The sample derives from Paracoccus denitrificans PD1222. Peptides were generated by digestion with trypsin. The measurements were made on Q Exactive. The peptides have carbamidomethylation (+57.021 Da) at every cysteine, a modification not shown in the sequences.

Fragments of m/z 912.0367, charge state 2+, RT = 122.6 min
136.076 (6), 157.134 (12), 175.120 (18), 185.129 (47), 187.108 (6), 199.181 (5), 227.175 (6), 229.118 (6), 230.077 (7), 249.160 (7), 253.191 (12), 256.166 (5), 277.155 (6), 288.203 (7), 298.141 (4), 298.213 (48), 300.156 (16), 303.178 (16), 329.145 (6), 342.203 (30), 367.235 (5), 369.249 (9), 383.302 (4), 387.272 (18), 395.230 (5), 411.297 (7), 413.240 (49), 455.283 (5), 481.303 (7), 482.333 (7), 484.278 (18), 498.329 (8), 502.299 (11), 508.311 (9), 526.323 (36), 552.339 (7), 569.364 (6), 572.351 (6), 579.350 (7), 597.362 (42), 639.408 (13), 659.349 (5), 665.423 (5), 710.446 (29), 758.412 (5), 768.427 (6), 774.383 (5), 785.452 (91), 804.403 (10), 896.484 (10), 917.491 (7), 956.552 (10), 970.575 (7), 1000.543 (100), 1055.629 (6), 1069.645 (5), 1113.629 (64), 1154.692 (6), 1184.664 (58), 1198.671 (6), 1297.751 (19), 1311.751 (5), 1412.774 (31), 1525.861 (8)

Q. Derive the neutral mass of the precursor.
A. The neutral mass is 1822.059 Da, from (m/z − 1.00728) × 2.

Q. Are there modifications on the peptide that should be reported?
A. None to report.

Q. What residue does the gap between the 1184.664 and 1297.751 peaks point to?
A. Difference 113.087, in line with leucine or isoleucine (L/I) (residue mass 113.084).

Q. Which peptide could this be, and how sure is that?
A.
- IALLDLAISQPSVDVLR - very strong, 99%

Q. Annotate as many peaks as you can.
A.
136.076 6 ?
157.134 12 a2
175.120 18 y1
185.129 47 b2
187.108 6 internal SV
199.181 5 internal LL-CO
227.175 6 internal LL
229.118 6 internal LD
230.077 7 ?
249.160 7 ?
253.191 12 ?
256.166 5 ?
277.155 6 ?
288.203 7 y2
298.141 4 ?
298.213 48 b3
300.156 16 internal DLA
303.178 16 ?
329.145 6 ?
342.203 30 internal LLD
367.235 5 ?
369.249 9 ?
383.302 4 a4
387.272 18 y3
395.230 5 ?
411.297 7 b4
413.240 49 internal ALLD
455.283 5 internal LLDL
481.303 7 ?
482.333 7 ?
484.278 18 ?
498.329 8 a5
502.299 11 y4
508.311 9 b5-H2O
526.323 36 b5
552.339 7 ?
569.364 6 ?
572.351 6 ?
579.350 7 ?
597.362 42 ?
639.408 13 b6
659.349 5 ?
665.423 5 ?
710.446 29 b7
758.412 5 ?
768.427 6 y7-NH3
774.383 5 ?
785.452 91 y7
804.403 10 ?
896.484 10 y8-NH3
917.491 7 ?
956.552 10 ?
970.575 7 ?
1000.543 100 y9
1055.629 6 ?
1069.645 5 ?
1113.629 64 y10
1154.692 6 ?
1184.664 58 y11
1198.671 6 ?
1297.751 19 y12
1311.751 5 ?
1412.774 31 y13
1525.861 8 y14
Looks chimeric with: DNVLALEVVLADGQVIR (2+), giving b2 at 230.077 | b3 at 329.145 | y5 at 572.351 | y7 at 758.412 | y9 at 970.575 | y10 at 1069.645